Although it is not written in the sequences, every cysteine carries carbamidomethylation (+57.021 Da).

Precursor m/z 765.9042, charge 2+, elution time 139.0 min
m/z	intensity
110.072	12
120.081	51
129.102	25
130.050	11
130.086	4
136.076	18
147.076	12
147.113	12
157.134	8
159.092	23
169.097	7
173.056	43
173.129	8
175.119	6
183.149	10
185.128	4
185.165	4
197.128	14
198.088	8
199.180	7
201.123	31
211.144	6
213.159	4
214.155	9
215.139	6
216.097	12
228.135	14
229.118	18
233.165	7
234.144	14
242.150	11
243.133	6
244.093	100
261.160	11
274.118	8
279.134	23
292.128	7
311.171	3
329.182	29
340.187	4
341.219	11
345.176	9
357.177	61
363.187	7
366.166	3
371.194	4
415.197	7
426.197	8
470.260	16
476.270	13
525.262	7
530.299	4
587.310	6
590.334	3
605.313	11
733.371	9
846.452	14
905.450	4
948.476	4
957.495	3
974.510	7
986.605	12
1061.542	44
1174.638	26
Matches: {"(carb)-EAIISQLQELESK": "90%"}
Mods: carbamylation on the N-terminus
Molecular formula: C65H111N17O25
Precursor error: +0.1 ppm
Share of listed intensity explained: 61%
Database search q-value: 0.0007
Protein: Lambda-crystallin homolog (NEMVEDRAFT_v1g168735, A7SBT1)
Measured neutral mass: 1529.794 Da
Fragment matches: y1-H2O = 129.10, y1-NH3 = 130.09, y1 = 147.11, AI-CO internal = 157.13, b1 = 173.06, IS-CO internal = 173.13, AI internal = 185.13, IS internal = 201.12, QL-CO internal = 214.16, EL-CO internal = 215.14, a2 = 216.10, y2 = 234.14, QL internal = 242.15, EL internal = 243.13, b2 = 244.09, a3 = 329.18, y3-H2O = 345.18, b3 = 357.18, y3 = 363.19, LQE internal = 371.19, b4 = 470.26, y4 = 476.27, y5-H2O = 587.31, y5 = 605.31, y6 = 733.37, y7 = 846.45, y8-NH3 = 957.50, y8 = 974.51, y9 = 1061.54, y10 = 1174.64

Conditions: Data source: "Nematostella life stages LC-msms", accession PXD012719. The sample analysed here came from Nematostella vectensis. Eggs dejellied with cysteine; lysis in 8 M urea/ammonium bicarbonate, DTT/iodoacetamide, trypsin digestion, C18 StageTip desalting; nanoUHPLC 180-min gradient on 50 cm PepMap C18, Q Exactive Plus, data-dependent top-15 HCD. The proteins had been digested by trypsin. These are HCD spectra.